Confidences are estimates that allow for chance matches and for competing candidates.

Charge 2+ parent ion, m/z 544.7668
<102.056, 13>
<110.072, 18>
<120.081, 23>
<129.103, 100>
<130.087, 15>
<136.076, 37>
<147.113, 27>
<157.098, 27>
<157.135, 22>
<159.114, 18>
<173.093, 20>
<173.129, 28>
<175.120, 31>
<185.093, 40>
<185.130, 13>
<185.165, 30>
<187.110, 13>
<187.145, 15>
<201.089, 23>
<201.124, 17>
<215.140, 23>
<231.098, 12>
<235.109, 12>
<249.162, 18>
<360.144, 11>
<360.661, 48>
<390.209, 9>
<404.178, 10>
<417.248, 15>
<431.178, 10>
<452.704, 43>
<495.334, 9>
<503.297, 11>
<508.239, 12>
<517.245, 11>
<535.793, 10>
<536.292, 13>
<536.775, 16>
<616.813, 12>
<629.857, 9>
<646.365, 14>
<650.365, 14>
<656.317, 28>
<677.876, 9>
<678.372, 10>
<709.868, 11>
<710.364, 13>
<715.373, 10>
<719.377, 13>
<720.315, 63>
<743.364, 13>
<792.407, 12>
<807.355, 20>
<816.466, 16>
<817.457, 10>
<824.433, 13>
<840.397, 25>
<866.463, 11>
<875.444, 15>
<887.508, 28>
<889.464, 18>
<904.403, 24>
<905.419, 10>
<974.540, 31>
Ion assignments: 175.120 is y1; 508.239 is y3; 720.315 is y5; 360.661 is y5++; 807.355 is y6; 404.178 is y6++; 904.403 is y7; 452.704 is y7++; 185.130 is b2; 656.317 is y5-CH4SO; 157.135 is a2
Likeliest peptide: IAPSPDWM(ox)R
P(correct): 99%
Also possible: none close
Monoisotopic mass: 1087.5121 Da | Bonds covered: 5 of 8 | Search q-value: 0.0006 | From protein: Phenylalanine--tRNA ligase beta subunit (pheT, A0A8S0WEA0) | Species: Acididesulfobacillus acetoxydans | Measured neutral mass: 1087.519 Da

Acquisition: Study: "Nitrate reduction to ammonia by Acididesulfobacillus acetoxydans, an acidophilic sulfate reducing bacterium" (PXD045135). Sample origin: Acididesulfobacillus acetoxydans. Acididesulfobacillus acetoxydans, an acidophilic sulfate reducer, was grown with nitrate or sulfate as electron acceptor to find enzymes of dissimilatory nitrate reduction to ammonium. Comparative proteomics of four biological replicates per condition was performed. Sample details: strain: DSM 29876; material: cells; medium: anoxic basal medium with glycerol and yeast extract; time: mid-exponential phase; treatment: nitrate as electron acceptor (20 mM nitrate). For digestion, trypsin was used. Instrument: Orbitrap Exploris 480, HCD.